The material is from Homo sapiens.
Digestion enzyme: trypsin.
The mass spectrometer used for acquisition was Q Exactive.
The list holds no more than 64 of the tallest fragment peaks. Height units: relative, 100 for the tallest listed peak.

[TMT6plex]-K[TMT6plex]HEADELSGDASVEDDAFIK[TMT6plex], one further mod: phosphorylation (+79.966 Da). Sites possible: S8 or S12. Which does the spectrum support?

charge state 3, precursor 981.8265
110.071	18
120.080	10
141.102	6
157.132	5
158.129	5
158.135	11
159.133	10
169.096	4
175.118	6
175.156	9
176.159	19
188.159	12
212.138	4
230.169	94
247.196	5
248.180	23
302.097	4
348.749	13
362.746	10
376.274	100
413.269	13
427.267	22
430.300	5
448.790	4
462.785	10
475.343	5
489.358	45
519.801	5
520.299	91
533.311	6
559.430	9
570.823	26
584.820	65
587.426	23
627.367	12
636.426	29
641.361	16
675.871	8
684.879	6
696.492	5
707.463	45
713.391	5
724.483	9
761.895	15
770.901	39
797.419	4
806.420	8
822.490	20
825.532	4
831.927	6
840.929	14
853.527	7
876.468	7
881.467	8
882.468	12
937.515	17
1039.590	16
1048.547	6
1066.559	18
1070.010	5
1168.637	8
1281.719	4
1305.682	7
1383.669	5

Site = S12; peptide = [TMT6plex]-K[TMT6plex]HEADELSGDAS[Phospho]VEDDAFIK[TMT6plex]. ion(s): b8^2 at 684.879, b10^2 at 770.901 and b11^2 at 806.420 | fits: S12 | does not fit: S8.

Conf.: very strong
Fragment matches:
110.071 → imm. H
120.080 → imm. F
230.169 → tag ion
302.097 → DDA internal
362.746 → b2^2
376.274 → y1
427.267 → b3^2
462.785 → b4^2
489.358 → y2
520.299 → b5^2
559.430 → a1
584.820 → b6^2
587.426 → b1
636.426 → y3
641.361 → b7^2
675.871 → b8-H2O^2
684.879 → b8^2
696.492 → a2
707.463 → y4
713.391 → b9^2
724.483 → b2
761.895 → b10-H2O^2
770.901 → b10^2
797.419 → b11-H2O^2
806.420 → b11^2
822.490 → y5
825.532 → a3
840.929 → b12-H3PO4^2
853.527 → b3
937.515 → y6
1039.590 → b5
1048.547 → y7-H2O
1066.559 → y7
1070.010 → b16-H3PO4^2
1168.637 → b6
1281.719 → b7
1305.682 → y10-H3PO4